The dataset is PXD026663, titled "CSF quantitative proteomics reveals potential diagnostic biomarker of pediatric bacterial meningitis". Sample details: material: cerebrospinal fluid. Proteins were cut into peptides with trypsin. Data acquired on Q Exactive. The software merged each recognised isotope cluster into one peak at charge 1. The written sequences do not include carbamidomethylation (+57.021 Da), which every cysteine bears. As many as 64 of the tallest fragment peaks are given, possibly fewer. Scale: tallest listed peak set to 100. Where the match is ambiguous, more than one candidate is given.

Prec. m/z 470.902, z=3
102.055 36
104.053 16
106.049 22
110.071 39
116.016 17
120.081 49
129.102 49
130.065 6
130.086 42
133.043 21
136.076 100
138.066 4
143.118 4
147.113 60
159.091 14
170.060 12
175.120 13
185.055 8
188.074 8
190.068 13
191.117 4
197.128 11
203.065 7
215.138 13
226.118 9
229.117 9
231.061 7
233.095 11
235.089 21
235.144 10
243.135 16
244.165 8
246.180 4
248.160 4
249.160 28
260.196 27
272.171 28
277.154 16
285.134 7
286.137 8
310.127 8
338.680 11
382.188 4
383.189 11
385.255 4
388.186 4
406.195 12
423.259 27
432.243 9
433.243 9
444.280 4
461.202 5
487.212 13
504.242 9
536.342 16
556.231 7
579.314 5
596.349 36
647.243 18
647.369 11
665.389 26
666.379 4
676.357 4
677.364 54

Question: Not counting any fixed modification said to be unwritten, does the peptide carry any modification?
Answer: None.

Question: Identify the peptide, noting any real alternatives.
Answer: NKEDCVEIYIK
Conf.: 0.99

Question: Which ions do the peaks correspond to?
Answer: Imm-E at 102.06 | y1-H2O at 129.10 | y1-NH3 at 130.09 | Imm-C(cam) at 133.04 | Imm-Y at 136.08 | y1 at 147.11 | b2-NH3 at 226.12 | y2 at 260.20 | EIY-H2O internal at 388.19 | EIY internal at 406.20 | y3 at 423.26 | b4 at 487.21 | y4 at 536.34 | b5 at 647.24 | y5-H2O at 647.37 | y5 at 665.39

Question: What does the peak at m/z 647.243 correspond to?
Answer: m/z 647.243 is due to b5, that is, the first 5 residues (NKEDC), charge 1+.

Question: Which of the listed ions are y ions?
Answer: y1, y2, y3, y4 and y5.

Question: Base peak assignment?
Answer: Ion Imm-Y is the peak at m/z 136.076: the immonium ion of tyrosine.

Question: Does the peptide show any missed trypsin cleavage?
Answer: The chain stayed uncut after K2, which makes 1.